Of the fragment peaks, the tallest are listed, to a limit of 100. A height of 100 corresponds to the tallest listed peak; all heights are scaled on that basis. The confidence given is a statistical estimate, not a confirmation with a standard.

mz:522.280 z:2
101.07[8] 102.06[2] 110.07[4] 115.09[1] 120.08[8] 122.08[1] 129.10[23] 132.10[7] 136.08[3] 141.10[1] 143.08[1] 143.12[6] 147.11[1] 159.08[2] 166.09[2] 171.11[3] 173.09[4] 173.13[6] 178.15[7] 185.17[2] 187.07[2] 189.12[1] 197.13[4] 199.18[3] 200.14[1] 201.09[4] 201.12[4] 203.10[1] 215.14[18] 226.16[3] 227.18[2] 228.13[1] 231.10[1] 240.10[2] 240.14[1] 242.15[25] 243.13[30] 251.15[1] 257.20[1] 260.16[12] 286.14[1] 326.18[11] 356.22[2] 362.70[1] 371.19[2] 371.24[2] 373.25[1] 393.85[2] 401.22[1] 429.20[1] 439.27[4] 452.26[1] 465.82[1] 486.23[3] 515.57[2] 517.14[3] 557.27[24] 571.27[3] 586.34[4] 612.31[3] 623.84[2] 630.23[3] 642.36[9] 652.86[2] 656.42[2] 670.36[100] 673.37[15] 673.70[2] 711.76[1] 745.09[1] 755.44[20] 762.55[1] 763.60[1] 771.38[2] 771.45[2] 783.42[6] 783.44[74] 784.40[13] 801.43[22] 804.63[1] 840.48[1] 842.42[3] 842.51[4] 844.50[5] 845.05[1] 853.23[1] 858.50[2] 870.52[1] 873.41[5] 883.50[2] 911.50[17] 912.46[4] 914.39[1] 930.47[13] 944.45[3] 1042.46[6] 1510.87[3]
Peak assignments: 132.10 y_1, 189.12 y_2, 326.18 y_3, 439.27 y_4, 586.34 y_5, 673.37 y_6, 801.43 y_7, 401.22 y_7++, 930.47 y_8, 243.13 b_2, 371.19 b_3, 912.46 b_8, 171.11 y_2-H2O, 783.42 y_7-H2O, 784.40 y_7-NH3, 215.14 a_2, 101.07 Imm-Q, 102.06 Imm-E, 110.07 Imm-H, 120.08 Imm-F
Sequences that fit:
- LEQSFLHGI | 0.99
Molecular formula: C48H74N12O14
Calculated monoisotopic mass: 1042.5447 Da
Matched intensity: 27%
Bond coverage: 8 of 8
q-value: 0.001
Protein match: Trinucleotide repeat-containing gene 18 protein (TNRC18, O15417)
Order taken from the database: none

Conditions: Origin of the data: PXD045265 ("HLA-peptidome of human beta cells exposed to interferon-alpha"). Sample source (organism): Homo sapiens. Experimental condition: strain: ECN90 beta-cell line; material: pancreatic beta cells; treatment: interferon-alpha; fraction: odd HPLC fractions pool. Sample preparation did not include digestion with a protease. The mass spectrometer was Q Exactive HF.